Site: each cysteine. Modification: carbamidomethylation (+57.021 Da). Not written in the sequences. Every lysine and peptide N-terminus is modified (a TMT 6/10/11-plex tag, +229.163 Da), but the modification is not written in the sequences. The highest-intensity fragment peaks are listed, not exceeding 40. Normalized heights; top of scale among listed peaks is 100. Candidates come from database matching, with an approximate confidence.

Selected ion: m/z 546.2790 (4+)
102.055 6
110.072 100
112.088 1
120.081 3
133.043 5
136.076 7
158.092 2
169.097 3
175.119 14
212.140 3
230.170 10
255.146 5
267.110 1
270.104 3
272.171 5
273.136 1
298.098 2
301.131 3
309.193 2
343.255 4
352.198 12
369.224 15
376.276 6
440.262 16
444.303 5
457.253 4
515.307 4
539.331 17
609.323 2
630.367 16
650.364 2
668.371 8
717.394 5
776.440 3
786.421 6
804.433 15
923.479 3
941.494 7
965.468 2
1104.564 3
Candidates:
1. LTADSSHYLCHEVAPPR	0.99
PTMs: only the fixed ones
Molecular formula: C92[13C]4H149N26[15N]O29S
Calculated monoisotopic mass: 2181.0840 Da
Error: +1.3 ppm
Matched intensity: 93%
Bond coverage: 14 of 16
What each peak is:
102.055: immonium E
110.072: immonium H
112.088: immonium R-NH3
133.043: immonium C(cam)
136.076: immonium Y
158.092: y1-NH3
169.097: int AP
175.119: y1
230.170: cleaved tag
255.146: y2-NH3
267.110: int HE
270.104: int CH-CO
272.171: y2
273.136: int HY-CO
298.098: int CH
301.131: int HY
343.255: b1
352.198: y3-NH3
369.224: y3
440.262: y4
444.303: b2
539.331: y5
609.323: b9²⁺
630.367: b4
650.364: y6-H2O
668.371: y6
717.394: b5
776.440: a6
786.421: b6-H2O
804.433: b6
923.479: b7-H2O
941.494: b7
965.468: y8
1104.564: b8

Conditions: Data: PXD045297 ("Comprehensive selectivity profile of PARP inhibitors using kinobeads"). Organism(s): Homo sapiens. Protein digestion was performed with trypsin.